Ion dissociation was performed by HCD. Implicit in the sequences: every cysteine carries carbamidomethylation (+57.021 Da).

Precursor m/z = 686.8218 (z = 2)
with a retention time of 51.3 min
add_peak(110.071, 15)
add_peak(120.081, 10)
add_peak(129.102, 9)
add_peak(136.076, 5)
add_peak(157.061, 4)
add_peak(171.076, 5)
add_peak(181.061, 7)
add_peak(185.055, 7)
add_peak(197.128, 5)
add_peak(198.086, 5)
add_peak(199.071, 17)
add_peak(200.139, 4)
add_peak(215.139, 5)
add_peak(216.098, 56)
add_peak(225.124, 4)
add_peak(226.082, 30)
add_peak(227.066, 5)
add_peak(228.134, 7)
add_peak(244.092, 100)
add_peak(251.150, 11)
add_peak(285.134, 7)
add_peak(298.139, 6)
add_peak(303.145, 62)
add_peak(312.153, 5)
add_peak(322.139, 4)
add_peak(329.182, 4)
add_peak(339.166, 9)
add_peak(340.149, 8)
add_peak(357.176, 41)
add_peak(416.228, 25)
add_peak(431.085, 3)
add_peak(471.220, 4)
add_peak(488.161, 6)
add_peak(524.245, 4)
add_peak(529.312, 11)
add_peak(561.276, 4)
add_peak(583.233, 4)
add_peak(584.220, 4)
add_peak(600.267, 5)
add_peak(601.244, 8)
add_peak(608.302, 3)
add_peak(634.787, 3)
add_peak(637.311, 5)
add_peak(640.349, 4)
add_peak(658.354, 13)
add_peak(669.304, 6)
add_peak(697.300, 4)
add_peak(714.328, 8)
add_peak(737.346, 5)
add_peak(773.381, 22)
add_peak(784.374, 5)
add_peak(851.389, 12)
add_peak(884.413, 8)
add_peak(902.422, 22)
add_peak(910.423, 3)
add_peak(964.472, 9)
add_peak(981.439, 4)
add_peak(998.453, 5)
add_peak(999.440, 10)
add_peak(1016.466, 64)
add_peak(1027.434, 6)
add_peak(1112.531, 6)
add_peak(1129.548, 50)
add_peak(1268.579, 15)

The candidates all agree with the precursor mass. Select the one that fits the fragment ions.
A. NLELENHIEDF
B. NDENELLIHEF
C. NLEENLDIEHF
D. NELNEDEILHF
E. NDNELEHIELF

Choose D, NELNEDEILHF.

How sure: 0.99
Labelled peaks:
* 303.145 = y2
* 416.228 = y3
* 529.312 = y4
* 658.354 = y5
* 773.381 = y6
* 902.422 = y7
* 1016.466 = y8
* 1129.548 = y9
* 244.092 = b2
* 357.176 = b3
* 471.220 = b4
* 600.267 = b5
* 285.134 = y2-H2O
* 640.349 = y5-H2O
* 884.413 = y7-H2O
* 998.453 = y8-H2O
* 999.440 = y8-NH3
* 1112.531 = y9-NH3
* 226.082 = b2-H2O
* 227.066 = b2-NH3
* 339.166 = b3-H2O
* 340.149 = b3-NH3
* 583.233 = b5-NH3
* 216.098 = a2
* 329.182 = a3
* 200.139 = int(LN-CO)
* 228.134 = int(LN)
* 251.150 = int(LH)
* 488.161 = int(NEDE)
* 110.071 = H immonium
* 120.081 = F immonium